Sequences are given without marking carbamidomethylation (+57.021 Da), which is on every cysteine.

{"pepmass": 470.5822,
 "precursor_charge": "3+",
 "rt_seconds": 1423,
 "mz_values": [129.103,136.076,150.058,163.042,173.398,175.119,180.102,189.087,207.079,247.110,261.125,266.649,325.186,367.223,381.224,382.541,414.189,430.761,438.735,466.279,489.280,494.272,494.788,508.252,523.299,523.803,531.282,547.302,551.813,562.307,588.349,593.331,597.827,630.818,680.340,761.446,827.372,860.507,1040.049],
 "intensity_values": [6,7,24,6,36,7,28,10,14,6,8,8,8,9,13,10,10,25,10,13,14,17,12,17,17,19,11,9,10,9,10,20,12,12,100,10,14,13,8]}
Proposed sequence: SGHRPILVAGGGTGM [0.99]
Modified residues: none
Elemental formula: C59H100N20O18S
Mass error: +0.2 ppm
Intensity explained: 32%
Bond coverage: 8 of 14
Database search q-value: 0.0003
Organism: Ferrimicrobium acidiphilum
Observed mass: 1408.725 Da
Cleavage: one end was not made by the enzyme
Order not shown by the fragments: S1-L7
Peak assignments: y1 (150.058) | y2 (207.079) | b7 (761.446) | b7++ (381.224) | b8 (860.507) | b8++ (430.761) | b9++ (466.279) | b10++ (494.788) | b11++ (523.299) | b12++ (551.813) | b13-H2O++ (593.331) | b11++ M+1 (523.803)

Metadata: Biological source: Ferrimicrobium acidiphilum DSM 19497. Sample conditions: run type: fraction series; strain: DSM 19497; material: cells; fraction: basic reverse phase fraction 09. Digestion of the proteins employed trypsin. Peptides were fragmented with HCD and the spectra were recorded on Orbitrap Fusion.